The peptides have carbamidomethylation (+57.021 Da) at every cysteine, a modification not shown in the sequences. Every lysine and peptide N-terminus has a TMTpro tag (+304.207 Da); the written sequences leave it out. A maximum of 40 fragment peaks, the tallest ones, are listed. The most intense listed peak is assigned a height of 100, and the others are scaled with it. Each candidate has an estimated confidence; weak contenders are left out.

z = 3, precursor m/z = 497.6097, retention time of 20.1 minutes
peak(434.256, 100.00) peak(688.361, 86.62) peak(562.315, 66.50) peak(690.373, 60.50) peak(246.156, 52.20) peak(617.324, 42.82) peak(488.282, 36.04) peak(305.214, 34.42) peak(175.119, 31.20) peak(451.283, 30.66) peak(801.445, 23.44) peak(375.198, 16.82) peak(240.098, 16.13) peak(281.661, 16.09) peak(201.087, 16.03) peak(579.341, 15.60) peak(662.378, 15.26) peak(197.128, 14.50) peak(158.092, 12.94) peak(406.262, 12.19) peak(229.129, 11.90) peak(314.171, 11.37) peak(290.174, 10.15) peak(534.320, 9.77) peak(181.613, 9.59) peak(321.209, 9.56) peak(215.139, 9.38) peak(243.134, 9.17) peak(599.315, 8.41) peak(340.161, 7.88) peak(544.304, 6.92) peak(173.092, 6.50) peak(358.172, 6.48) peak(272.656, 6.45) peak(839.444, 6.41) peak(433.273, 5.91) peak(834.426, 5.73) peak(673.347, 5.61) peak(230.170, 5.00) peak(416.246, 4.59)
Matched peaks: [(175.119, "y1"), (246.156, "y2"), (375.198, "y3"), (488.282, "y4"), (617.324, "y5"), (688.361, "y6"), (801.445, "y7"), (434.256, "b1"), (562.315, "b2"), (690.373, "b3"), (158.092, "y1-NH3"), (229.129, "y2-NH3"), (358.172, "y3-NH3"), (599.315, "y5-H2O"), (544.304, "b2-H2O"), (673.347, "b3-NH3"), (406.262, "a1"), (534.320, "a2"), (662.378, "a3"), (173.092, "internal-AE-CO"), (201.087, "internal-AE"), (215.139, "internal-EI-CO"), (243.134, "internal-EI"), (314.171, "internal-LAE"), (305.214, "whole tag")]
Possible peptides:
  EQQLAEIEAR, 99%
PTMs: only the fixed ones; Chemical formula: C57[13C]7H108N16[15N]2O22; Monoisotopic mass: 1489.8061 Da; Mass error: +0.8 ppm; Cleavages seen: 9 of 9; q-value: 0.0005; Observed mass: 1489.807 Da; Residues the ladder does not order: none

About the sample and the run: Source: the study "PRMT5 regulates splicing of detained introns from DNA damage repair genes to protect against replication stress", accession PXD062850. Organism of origin: Homo sapiens. Experimental condition: material: Merkel cell carcinoma cells. Peptides were produced with trypsin as the protease. The spectra come from Orbitrap Eclipse, and fragmentation was by HCD.